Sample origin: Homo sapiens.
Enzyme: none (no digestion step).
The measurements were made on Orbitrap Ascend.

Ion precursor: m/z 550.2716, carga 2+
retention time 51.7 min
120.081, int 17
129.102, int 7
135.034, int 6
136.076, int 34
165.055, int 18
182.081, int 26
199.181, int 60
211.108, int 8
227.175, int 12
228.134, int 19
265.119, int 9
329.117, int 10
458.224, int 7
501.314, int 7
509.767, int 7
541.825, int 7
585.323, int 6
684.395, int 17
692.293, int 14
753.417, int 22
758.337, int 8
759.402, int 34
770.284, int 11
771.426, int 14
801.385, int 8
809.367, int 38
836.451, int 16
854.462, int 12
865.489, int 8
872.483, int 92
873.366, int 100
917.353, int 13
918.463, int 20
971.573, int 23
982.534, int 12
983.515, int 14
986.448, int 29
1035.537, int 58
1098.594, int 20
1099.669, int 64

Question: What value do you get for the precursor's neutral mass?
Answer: Taking the proton mass 1.00728 off the m/z and then multiplying by 2 gives 1098.529 Da.

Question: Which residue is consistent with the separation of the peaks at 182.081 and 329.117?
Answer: The spacing comes out at 147.036. That corresponds to methionine (M) with oxidation, residue mass 147.035.

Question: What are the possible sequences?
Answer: LLDKDVSM[Oxidation]Y
Confidence: very high, 99%
Alternatives: none close

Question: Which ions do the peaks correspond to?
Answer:
immonium Y: 136.076
y1: 182.081
a2: 199.181
b2: 227.175
y2-CH4SO: 265.119
y2: 329.117
int DKDV: 458.224
b5: 585.323
b6: 684.395
b7-H2O: 753.417
y6: 758.337
b7: 771.426
y7-CH4SO: 809.367
b8-CH4SO: 854.462
y7: 873.366
b8: 918.463
y8: 986.448

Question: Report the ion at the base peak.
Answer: m/z 873.366 corresponds to y7, i.e. the last 7 residues (DKDVSMY), charge 1+.